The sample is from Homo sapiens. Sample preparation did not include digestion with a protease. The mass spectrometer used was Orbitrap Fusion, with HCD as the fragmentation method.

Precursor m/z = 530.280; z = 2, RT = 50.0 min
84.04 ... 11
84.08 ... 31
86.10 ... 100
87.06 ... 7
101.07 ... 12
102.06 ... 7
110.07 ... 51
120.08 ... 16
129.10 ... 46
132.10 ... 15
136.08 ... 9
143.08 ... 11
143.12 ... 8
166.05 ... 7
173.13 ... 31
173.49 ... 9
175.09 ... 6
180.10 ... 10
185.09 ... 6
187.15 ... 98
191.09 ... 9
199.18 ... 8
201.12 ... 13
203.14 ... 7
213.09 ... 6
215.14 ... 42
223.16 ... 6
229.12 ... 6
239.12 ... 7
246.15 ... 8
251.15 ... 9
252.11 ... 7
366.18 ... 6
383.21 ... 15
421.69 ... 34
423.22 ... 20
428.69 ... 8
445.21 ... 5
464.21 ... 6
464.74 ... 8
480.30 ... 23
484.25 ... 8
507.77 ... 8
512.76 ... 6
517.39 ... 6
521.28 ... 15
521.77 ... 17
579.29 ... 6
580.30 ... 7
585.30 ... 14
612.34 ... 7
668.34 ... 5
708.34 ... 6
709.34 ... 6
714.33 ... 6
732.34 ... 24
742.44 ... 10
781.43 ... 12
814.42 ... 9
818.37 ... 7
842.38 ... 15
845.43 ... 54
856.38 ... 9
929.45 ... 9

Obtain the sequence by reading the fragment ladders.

From precursor m/z 530.280 and charge 2+, the neutral mass comes to 1058.545 Da.

From the C-terminus, the y series, with water plus one proton (19.018) as its origin:
y1 132.10: +113.08 = L/I
y2 246.15: +114.05 = N
y3 383.21: +137.06 = H
y4 484.25: +101.04 = T
y5 585.30: +101.05 = T
y6 732.34: +147.04 = M(+15.99)
y7 845.43: +113.09 = L/I
Remaining mass between the last y ion and MH+: 214.12 = maybe L/I + T; order not shown

b ions in order from the N-terminus, measured from a proton (1.007):
b2 215.14: +214.13 = maybe L/I + T; order not shown
b(n) 814.42: +599.28 = a gap (residues unknown)
Difference between MH+ less water and the last b ion: 227.12 = maybe A + R, or L/I + N, or Q + V; order not shown

Result: <214.13>LM[Oxidation]TTHNL, incomplete where a mass is shown. Any L could be I.

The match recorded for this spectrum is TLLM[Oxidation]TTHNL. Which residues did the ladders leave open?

Gap 214.13 -> TL (214.132)
Its calculated mass is 1058.543 Da, and the precursor gives 1058.545.

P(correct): 99%
Ion assignments: 86.10: Imm-L/I; 87.06: Imm-N; 110.07: Imm-H; 132.10: y1; 187.15: a2; 215.14: b2; 229.12: y2-NH3; 239.12: int TH; 246.15: y2; 252.11: int HN; 366.18: y3-NH3; 383.21: y3; 423.22: y7++; 464.74: b8++; 484.25: y4; 521.28: prec-H2O++; 521.77: prec-NH3++; 585.30: y5; 668.34: y6-CH4SO; 714.33: y6-H2O; 732.34: y6; 781.43: y7-CH4SO; 814.42: b7; 845.43: y7